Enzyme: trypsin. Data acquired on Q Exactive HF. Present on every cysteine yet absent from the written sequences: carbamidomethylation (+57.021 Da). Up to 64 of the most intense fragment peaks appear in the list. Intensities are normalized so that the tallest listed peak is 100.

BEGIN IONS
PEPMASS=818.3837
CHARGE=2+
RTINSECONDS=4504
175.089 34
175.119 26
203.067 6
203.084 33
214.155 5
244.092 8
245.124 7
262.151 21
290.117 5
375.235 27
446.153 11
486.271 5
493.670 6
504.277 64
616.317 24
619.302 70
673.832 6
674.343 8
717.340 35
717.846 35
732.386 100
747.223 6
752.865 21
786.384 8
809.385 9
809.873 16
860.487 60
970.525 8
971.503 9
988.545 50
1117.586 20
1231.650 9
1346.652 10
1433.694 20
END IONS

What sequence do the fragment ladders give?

Given a precursor m/z of 818.3837 and a charge of 2+, the neutral mass equals 1634.753 Da.

y ions: C-terminus first, starting mass water plus a proton (19.018):
y1 175.119: +156.101 = R
y2 262.151: +87.032 = S
y3 375.235: +113.084 = L/I
y4 504.277: +129.042 = E
y5 619.302: +115.025 = D
y6 732.386: +113.084 = L/I
y7 860.487: +128.101 = K
y8 988.545: +128.058 = Q
y9 1117.586: +129.041 = E
y11 1346.652: +229.066 = a gap, perhaps D + N
y12 1433.694: +87.042 = S
Beyond the last y ion, up to the whole peptide (MH+): 202.07 = a gap, perhaps A + M, or D + S

From a start of one proton (1.007), the b ions read from the N-terminal end:
b2 203.084: +202.077 = a gap, perhaps A + M, or D + S, or T + T
b3 290.117: +87.033 = S

These singly charged ions give only part of the sequence: [202.077 Da]S[229.066 Da]EQKLDELSR. Leu and Ile weigh the same, so both are written L.

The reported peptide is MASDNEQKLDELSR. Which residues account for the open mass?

MA accounts for the 202.077 gap (calc. 202.078).
DN accounts for the 229.066 gap (calc. 229.070).
Peptide mass: 1634.757 Da (calculated).

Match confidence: 0.99
Identified fragments: a2 175.09 | y1 175.12 | internal SD 203.07 | b2 203.08 | internal NE 244.09 | y2-NH3 245.12 | y2 262.15 | b3 290.12 | y3 375.24 | internal SDNE 446.15 | y4-H2O 486.27 | y4 504.28 | y10++ 616.32 | y5 619.30 | y11++ 673.83 | y12++ 717.34 | y12++ 13C 717.85 | y6 732.39 | y13++ 752.87 | precursor-H2O++ 809.39 | precursor-NH3++ 809.87 | y7 860.49 | y8-H2O 970.53 | y8-NH3 971.50 | y8 988.55 | y9 1117.59 | y11 1346.65 | y12 1433.69